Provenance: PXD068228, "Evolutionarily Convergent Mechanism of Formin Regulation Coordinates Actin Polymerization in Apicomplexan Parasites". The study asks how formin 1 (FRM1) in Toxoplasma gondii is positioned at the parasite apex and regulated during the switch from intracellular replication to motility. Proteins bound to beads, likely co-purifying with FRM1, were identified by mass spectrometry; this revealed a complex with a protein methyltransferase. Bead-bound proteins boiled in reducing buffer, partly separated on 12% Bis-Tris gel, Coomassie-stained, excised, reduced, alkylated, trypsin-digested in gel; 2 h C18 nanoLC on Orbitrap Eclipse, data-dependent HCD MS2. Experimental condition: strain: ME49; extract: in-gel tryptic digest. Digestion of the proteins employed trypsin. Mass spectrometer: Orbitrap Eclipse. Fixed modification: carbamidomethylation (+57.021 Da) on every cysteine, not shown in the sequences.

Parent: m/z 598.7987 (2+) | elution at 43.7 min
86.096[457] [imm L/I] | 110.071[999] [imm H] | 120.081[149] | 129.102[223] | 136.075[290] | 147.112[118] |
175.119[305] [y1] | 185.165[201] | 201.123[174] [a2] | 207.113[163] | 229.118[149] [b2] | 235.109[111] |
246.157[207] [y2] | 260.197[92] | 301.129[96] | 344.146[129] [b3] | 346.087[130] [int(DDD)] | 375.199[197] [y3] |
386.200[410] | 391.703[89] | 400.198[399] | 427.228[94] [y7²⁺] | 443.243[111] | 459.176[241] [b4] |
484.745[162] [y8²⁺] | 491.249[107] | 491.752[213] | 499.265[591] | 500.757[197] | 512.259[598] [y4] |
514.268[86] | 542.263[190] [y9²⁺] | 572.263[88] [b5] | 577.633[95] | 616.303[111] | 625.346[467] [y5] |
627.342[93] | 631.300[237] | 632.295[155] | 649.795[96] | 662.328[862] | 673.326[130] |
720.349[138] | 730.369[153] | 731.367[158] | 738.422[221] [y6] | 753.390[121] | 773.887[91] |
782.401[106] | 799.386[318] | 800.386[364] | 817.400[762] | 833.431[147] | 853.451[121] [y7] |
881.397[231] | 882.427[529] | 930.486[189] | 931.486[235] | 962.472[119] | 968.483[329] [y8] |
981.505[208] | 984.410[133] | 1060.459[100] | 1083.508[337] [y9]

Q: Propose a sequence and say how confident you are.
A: LDDDLLHEAR (high, 99%)

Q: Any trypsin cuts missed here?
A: Missed sites: 0.